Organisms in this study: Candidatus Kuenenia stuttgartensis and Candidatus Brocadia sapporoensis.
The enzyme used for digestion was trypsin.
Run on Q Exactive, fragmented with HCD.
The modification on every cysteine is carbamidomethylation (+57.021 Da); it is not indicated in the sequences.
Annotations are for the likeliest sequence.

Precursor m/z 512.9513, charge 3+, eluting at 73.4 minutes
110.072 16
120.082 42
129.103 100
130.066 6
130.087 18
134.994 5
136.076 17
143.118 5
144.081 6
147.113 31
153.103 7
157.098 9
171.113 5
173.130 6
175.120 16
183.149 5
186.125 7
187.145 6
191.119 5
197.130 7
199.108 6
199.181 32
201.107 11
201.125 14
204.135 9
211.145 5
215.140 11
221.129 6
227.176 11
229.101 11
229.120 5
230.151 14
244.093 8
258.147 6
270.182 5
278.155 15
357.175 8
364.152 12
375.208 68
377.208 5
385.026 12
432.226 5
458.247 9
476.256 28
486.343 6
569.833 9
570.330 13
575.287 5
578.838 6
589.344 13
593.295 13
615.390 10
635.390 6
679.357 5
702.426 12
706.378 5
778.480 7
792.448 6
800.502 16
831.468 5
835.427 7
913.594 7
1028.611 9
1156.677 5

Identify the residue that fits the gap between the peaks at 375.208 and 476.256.
Subtraction gives 101.048, which matches the residue mass of threonine (T) (101.048).

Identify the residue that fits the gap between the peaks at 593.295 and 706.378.
Measured gap 113.083 versus residue mass 113.084: a match to leucine or isoleucine (L/I).

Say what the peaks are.
  120.082 imm F
  129.103 y(1)-18
  130.087 y(1)-17
  147.113 y(1)
  157.098 b(3)-18(2+)
  230.151 b(2)
  278.155 y(2)
  364.152 TFD internal
  375.208 y(3)
  458.247 y(4)-18
  476.256 y(4)
  575.287 b(5)-18
  589.344 y(5)
  593.295 b(5)
  702.426 y(6)
  706.378 b(6)
  831.468 y(7)
  835.427 b(7)

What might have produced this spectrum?
TKTFDLEIITPMK
Certainty: 0.99
Looks chimeric with: GVIIQDIGKEVVLR (3+), giving y(1) 175.120, b(3) 270.182, y(4) 486.343, y(5) 615.390, y(7) 800.502, y(8) 913.594, y(9) 1028.611, y(10) 1156.677